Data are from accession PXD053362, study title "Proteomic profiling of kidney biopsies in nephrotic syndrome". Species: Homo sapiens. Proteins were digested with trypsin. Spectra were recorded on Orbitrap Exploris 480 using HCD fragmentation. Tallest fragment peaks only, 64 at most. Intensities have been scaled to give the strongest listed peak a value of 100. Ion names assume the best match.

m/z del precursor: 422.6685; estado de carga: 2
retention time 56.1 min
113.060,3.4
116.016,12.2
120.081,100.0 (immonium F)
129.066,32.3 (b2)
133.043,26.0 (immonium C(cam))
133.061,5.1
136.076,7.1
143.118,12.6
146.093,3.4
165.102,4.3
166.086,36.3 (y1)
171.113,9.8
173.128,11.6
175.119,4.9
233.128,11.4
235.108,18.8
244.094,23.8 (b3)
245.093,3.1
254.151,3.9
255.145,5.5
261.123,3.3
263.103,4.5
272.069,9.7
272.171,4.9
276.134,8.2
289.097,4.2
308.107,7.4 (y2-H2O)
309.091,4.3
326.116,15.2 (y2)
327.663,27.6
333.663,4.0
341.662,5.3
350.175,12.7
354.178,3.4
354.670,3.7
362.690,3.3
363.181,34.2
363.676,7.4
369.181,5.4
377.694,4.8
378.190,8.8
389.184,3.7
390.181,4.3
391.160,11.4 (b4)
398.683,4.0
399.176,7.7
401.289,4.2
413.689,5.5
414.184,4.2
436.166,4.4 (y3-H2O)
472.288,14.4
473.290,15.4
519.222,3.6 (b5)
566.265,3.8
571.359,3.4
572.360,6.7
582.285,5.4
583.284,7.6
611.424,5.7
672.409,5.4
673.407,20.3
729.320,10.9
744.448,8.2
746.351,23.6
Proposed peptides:
#1 GADFQC(+57.02)F - 95%
Formula: C37H49N9O12S; Theoretical neutral mass: 843.3221 Da; Precursor error: +0.4 ppm; Explained intensity: 37%; Bonds covered: 5 of 6; Residues whose order the peaks leave open: G1-A2